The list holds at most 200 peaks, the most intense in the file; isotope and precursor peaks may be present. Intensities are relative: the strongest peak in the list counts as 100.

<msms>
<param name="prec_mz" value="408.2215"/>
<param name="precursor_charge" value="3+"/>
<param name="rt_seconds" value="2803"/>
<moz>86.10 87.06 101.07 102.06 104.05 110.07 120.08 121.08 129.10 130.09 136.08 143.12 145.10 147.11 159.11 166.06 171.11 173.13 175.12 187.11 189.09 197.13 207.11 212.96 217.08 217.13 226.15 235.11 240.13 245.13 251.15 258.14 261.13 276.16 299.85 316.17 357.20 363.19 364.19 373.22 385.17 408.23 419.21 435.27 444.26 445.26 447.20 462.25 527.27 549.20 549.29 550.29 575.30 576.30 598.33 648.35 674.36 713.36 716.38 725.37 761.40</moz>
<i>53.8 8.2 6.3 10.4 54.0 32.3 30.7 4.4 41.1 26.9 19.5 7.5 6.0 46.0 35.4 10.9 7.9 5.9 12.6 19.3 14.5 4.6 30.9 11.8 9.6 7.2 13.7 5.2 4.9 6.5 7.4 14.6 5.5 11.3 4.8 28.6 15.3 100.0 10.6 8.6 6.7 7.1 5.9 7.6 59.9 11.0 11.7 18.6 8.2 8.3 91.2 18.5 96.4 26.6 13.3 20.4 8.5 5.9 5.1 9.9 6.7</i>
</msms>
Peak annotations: 147.11 y1 +K, 276.16 y2 +E, 363.19 y3 +S, 462.25 y4 +V, 549.29 y5 +S, 648.35 y6 +V, 226.15 b2 +KP, 373.22 b3 +F, 444.26 b4 +A, 575.30 b5 +M, 674.36 b6 +V, 761.40 b7 +S, 129.10 y1-H2O, 130.09 y1-NH3, 258.14 y2-H2O, 316.17 y6-NH3 2+, 159.11 int(VS-CO), 187.11 int(VS), 189.09 int(SE-CO), 217.08 int(SE), 217.13 int(PF-CO), 245.13 int(PF), 447.20 int(PFAM), 102.06 imm E, 104.05 imm M, 120.08 imm F, 121.08 imm F isotope, 364.19 y3 isotope, 445.26 b4 isotope, 550.29 y5 isotope, 576.30 b5 isotope
Possible sequences:
1. KPFAMVSVSEK	secure, 99%
Modified residues: none
Chemical formula: C55H91N13O16S
Bonds covered: 9 of 10
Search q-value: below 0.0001
Protein: N-fatty-acyl-amino acid synthase/hydrolase PM20D1 (PM20D1, Q2T9M7)
Position in protein: 233-243
Protein's organism: Bos taurus

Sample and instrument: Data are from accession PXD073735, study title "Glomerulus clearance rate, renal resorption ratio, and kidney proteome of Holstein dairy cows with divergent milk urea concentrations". The sample was taken from Bos taurus. Sample conditions: strain: German Holstein; material: kidney cortex and medulla; medium: total mixed ration, 15% crude protein. Digestion of the proteins employed trypsin. Spectrometer: Q Exactive HF.